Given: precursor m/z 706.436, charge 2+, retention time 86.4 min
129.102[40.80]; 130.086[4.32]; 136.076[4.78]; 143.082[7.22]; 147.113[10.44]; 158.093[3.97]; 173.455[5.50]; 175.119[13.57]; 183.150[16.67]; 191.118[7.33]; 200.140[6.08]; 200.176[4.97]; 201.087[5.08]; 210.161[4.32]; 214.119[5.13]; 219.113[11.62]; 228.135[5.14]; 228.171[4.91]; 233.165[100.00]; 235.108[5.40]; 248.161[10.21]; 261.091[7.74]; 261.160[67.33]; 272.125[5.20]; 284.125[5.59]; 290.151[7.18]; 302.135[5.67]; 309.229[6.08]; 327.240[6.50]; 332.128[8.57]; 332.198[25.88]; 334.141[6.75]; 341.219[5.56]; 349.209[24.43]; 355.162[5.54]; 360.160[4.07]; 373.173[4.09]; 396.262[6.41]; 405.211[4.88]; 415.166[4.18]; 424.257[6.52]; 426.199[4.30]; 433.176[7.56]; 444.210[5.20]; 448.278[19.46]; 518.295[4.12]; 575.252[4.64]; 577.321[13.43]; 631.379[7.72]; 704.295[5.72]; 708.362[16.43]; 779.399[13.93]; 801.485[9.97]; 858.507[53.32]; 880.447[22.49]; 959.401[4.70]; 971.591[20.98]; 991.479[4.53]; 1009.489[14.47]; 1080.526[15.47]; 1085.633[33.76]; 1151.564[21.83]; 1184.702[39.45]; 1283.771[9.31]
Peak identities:
158.093: y1-17
175.119: y1
200.176: a2
210.161: b2-18
228.135: int(LGG)
228.171: b2
309.229: b3-18
327.240: b3
341.219: int(LGGI)
405.211: y3
424.257: b4-17
518.295: y4
631.379: y5
801.485: y7
858.507: y8
971.591: y9
1085.633: y10
1184.702: y11
1283.771: y12
Peptide call: KVVNLGGILITER (prob. 0.99)
Modified residues: none
Bond coverage: 10 of 12
Organism: Fusobacterium nucleatum
Order not shown by the fragments: G7-I8, T11-E12

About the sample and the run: The sample derives from Fusobacterium nucleatum subsp. nucleatum ATCC 23726. The sample: strain: ATCC 23726; material: cells; genome: NZ_CP028109.1. The proteins were cleaved with trypsin. Acquired on Orbitrap Fusion with HCD.